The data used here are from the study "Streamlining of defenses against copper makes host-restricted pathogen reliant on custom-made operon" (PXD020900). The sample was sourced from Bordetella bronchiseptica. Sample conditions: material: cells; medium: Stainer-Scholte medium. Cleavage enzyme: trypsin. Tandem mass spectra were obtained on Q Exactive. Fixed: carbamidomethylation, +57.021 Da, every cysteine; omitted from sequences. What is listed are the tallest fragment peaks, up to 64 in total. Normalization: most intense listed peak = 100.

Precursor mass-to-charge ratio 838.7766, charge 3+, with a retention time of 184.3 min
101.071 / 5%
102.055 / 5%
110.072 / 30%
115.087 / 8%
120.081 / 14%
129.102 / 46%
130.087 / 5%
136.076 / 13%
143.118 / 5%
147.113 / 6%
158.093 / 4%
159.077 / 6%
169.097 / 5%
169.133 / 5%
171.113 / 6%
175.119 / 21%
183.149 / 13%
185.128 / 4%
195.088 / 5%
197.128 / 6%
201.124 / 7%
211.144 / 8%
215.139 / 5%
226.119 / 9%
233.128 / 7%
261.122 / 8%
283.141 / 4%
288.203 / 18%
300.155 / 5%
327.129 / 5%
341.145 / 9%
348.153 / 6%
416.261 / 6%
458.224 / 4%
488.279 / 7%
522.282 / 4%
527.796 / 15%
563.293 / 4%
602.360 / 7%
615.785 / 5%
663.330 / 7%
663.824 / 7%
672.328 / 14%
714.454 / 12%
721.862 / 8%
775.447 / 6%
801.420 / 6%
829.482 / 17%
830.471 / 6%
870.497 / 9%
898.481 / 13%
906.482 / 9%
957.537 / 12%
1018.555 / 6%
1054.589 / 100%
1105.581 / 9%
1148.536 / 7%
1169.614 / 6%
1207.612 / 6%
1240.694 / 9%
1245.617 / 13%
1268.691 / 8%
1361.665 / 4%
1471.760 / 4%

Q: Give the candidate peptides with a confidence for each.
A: LPNTHLVMHGSSSVPQDLLAEIR (very high, 99%)

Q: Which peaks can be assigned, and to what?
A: 175.119 is y1+ | 288.203 is y2+ | 488.279 is y4+ | 714.454 is y6+ | 829.482 is y7+ | 957.537 is y8+ | 1054.589 is y9+ | 527.796 is y9++ | 1240.694 is y11+ | 1471.760 is y14+ | 211.144 is b2+ | 563.293 is b5+ | 775.447 is b7+ | 906.482 is b8+ | 522.282 is b9++ | 1361.665 is b13+ | 158.093 is y1-NH3+ | 672.328 is b13-H2O++ | 721.862 is b14-H2O++ | 183.149 is a2+ | 169.133 is internal-VP-CO | 185.128 is internal-LA | 195.088 is internal-HG | 197.128 is internal-VP | 226.119 is internal-PQ | 341.145 is internal-PQD | 101.071 is immonium Q | 102.055 is immonium E | 110.072 is immonium H

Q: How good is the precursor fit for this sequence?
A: Calculated m/z: 838.7760; error: +0.8 ppm.

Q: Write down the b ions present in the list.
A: b2, b5, b7, b8, b9 and b13.

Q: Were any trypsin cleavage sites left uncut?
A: None were missed.